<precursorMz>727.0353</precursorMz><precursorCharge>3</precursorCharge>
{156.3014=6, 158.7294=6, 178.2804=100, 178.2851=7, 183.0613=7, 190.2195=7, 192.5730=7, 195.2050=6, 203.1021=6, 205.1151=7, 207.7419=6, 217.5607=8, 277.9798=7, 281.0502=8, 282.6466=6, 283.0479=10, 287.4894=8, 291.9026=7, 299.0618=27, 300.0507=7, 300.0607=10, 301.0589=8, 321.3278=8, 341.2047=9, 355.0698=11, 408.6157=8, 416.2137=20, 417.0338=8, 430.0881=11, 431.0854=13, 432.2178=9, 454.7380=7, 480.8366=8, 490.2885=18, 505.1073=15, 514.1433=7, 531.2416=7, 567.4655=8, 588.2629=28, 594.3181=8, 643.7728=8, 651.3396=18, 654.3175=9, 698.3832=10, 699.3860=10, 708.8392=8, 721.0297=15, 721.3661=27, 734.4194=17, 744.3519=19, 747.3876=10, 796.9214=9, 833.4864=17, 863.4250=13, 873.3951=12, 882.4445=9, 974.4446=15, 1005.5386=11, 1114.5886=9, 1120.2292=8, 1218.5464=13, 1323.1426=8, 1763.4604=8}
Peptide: EHIVIAAVGDSLTEGVGDPDGK (very likely)
Elemental formula: C93H151N25O35 | Error: +1.7 ppm | Share of listed intensity explained: 26% | Protein match: Uncharacterized protein YpmR (ypmR, P40766) | Position in protein: 39-60 | Stretches of unproven order: E1-A7, G9-D10, S11-L12, G15-V16, P19-K22
Fragment matches: y4 = 416.2137 | y5 = 531.2416 | y6 = 588.2629 | p-H2O 3+ = 721.0297 | p-H2O 3+ isotope = 721.3661 | b7 = 734.4194 | y8 = 744.3519 | b8 = 833.4864 | y9 = 873.3951 | b18 2+ = 882.4445 | y10 = 974.4446 | b10 = 1005.5386

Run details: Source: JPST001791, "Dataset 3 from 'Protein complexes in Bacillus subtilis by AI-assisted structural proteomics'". Source species: Bacillus subtilis subsp. subtilis str. 168. Experimental condition: strain: 168; material: cells, soluble proteome; treatment: in-cell crosslinking with DSSO; extract: crosslinked peptides enriched by cation exchange and size exclusion chromatography. The protein sample was treated with trypsin for digestion. Instrument for these spectra: Orbitrap Fusion Lumos.